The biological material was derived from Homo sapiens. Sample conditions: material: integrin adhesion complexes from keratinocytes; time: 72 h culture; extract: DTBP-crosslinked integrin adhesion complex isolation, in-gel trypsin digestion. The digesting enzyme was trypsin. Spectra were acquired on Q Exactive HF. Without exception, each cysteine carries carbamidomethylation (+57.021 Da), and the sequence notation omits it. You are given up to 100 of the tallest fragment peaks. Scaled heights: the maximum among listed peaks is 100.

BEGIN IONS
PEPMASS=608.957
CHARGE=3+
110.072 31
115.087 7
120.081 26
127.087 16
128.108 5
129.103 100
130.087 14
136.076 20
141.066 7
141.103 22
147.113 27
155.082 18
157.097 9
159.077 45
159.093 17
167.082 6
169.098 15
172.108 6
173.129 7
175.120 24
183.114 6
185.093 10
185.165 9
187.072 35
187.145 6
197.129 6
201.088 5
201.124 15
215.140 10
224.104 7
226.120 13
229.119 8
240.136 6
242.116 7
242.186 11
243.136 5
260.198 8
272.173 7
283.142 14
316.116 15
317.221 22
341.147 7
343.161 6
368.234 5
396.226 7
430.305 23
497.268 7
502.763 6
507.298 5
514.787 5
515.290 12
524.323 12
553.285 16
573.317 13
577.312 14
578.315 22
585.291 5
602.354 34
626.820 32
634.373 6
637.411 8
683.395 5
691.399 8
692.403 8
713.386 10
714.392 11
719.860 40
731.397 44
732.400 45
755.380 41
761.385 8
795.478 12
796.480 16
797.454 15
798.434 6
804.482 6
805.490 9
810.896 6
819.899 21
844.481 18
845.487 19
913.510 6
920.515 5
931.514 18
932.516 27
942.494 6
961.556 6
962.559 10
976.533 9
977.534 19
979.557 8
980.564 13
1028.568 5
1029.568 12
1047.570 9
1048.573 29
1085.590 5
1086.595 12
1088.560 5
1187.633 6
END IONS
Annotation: 159.077 is a2, 755.380 is y12++, 719.860 is y11++, 187.072 is b2, 626.820 is y10++, 120.081 is F immonium, 175.120 is y1, 819.899 is y13++, 159.093 is W immonium, 553.285 is y9++, 316.116 is b3, 761.385 is y6, 810.896 is y13-H2O++, 502.763 is y8++
Match: DAEAWFTSRTEELNR 0.99
PTMs: none | Molecular formula: C78H117N23O28 | Theoretical neutral mass: 1823.8438 Da | Bonds covered: 8 of 14 | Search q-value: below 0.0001 | Protein match: Keratin, type I cytoskeletal 19 (KRT19, P08727) | Organism: Homo sapiens | Residues whose order the peaks leave open: D1-A2, S8-R9, T10-N14